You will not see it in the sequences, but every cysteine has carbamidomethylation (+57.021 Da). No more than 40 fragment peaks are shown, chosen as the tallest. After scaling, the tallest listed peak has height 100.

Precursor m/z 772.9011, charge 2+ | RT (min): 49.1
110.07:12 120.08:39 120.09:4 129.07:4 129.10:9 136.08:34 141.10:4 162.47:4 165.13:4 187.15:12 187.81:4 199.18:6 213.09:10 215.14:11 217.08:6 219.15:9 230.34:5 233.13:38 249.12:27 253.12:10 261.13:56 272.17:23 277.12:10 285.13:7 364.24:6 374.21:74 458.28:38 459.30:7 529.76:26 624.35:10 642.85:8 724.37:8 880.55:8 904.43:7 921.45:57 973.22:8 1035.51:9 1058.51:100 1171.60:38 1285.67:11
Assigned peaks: y2 +PR at 272.17 | y4 +SV at 458.28 | y8 at 921.45 | y9 +H at 1058.51 | y9++ at 529.76 | y10 +L at 1171.60 | y11++ +L at 642.85 | y12++ +Y at 724.37 | b2 +PY at 261.13 | b3 +L at 374.21 | b5 +LH at 624.35 | y8-NH3 at 904.43 | a2 at 233.13 | int HF at 285.13 | int LLH at 364.24 | imm H at 110.07 | imm F at 120.08 | imm Y at 136.08
Best candidate: PYLLHFSNDSVPR (confident)
Chemical formula: C71H105N19O20 | Share of listed intensity explained: 76% | Protein match: Phosphoinositide 3-kinase regulatory subunit 4 (PIK3R4, Q99570) | Location: 420-432 | Observed mass: 1543.788 Da | Order not shown by the fragments: F6-D9, S10-V11, P12-R13

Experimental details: The sample was sourced from Homo sapiens. Fragmentation | HCD.